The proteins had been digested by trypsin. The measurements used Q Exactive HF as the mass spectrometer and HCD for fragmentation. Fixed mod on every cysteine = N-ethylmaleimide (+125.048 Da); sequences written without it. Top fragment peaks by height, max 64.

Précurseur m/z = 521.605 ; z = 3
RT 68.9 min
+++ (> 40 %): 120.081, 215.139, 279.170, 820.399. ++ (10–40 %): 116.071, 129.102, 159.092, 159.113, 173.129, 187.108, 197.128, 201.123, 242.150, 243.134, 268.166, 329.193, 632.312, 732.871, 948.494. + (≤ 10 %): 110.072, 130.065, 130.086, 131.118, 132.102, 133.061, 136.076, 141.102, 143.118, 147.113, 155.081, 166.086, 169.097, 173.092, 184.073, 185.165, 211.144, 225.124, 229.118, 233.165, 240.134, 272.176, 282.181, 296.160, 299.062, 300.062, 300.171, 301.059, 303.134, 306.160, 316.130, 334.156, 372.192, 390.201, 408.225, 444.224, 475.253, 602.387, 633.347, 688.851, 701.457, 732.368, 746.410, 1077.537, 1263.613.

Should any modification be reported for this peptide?
No, there is none to report.

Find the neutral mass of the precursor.
1561.793 Da = 3 × (m/z − 1.00728).

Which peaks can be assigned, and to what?
y1 147.113
y3 408.225
y6 820.399
y7 948.494
y8 1077.537
y9 1263.613
y9^2 632.312
y10^2 688.851
y11^2 732.368
b2 187.108
y1-18 129.102
y1-17 130.086
b2-18 169.097
b3-18 282.181
a2 159.113
int WEK 444.224
Imm-F 120.081
Imm-W 159.092
y11^2+i 732.871

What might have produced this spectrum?
VSIWEKPWENFK
P(correct): 0.99
Could also be: none close

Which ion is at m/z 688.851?
Ion: y10^2. m/z: 688.851. Corresponds to the last 10 residues (IWEKPWENFK), charge 2+.

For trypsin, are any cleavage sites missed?
None present.